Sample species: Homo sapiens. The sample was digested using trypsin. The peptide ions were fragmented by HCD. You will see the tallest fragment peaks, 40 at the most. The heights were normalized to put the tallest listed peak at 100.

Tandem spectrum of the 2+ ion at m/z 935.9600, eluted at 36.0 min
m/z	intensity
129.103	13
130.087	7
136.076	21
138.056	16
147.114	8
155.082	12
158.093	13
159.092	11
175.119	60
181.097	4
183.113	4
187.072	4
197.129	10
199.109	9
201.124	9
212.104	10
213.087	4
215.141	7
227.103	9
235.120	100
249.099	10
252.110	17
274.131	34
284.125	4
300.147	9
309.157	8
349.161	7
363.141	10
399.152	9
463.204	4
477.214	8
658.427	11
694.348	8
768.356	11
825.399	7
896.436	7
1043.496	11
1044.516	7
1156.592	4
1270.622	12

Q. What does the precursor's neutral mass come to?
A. Applying (m/z − 1.00728) × 2 yields 1869.905 Da.

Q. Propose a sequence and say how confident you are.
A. HPTQHNLFAMSLFGDR
Estimated probability: 0.99
Next best: none

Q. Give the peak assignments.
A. y1 at 175.119; y6 at 694.348; y7 at 825.399; y8 at 896.436; y9 at 1043.496; y10 at 1156.592; y11 at 1270.622; b2 at 235.120; y1-NH3 at 158.093; y4-NH3 at 477.214; internal-PT-H2O at 181.097; internal-SL-H2O at 183.113; internal-PT at 199.109; internal-SL at 201.124; internal-HN at 252.110

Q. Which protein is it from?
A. Pro-epidermal growth factor (EGF, P01133), residues 243 to 258.

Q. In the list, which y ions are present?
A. y1, y6, y7, y8, y9, y10 and y11.

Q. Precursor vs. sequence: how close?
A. The m/z calculates to 935.9545, so the error is +5.9 ppm.

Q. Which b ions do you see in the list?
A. b2.